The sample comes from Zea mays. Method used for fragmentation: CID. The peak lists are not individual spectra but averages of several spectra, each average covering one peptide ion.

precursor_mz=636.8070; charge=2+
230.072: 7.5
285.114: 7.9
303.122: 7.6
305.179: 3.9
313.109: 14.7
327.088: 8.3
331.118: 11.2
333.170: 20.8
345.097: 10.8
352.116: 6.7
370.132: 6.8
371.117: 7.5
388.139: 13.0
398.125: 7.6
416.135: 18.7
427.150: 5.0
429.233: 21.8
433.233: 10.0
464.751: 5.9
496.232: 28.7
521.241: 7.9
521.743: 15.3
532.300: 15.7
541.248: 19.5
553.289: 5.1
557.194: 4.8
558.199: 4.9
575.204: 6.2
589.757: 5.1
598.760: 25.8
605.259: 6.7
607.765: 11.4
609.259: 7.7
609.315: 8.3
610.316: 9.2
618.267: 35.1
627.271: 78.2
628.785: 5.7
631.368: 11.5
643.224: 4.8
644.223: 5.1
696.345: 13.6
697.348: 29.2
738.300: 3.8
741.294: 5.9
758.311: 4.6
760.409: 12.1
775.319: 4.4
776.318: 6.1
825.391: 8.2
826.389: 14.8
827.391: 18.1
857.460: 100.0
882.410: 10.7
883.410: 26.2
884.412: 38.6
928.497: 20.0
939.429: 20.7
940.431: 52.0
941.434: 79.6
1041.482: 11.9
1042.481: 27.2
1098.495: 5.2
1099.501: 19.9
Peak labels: 305.179 [y3+ +SAK]; 433.233 [y4+ +Q]; 532.300 [y5+ +V]; 631.368 [y6+ +V]; 760.409 [y7+ +E]; 857.460 [y8+ +P]; 429.233 [y8++]; 928.497 [y9+ +A]; 464.751 [y9++]; 230.072 [b3+ +GDG]; 345.097 [b4+ +D]; 416.135 [b5+ +A]; 741.294 [b8+ +PEV]; 327.088 [b4-H2O+]; 398.125 [b5-H2O+]; 388.139 [a5+]; 553.289 [internal PEVVQ]
Shortlist:
- GDGDAPEVVQSAK (99%)
Molecular formula: C52H85N15O22 | Calculated monoisotopic mass: 1271.5994 Da | Bonds covered: 8 of 12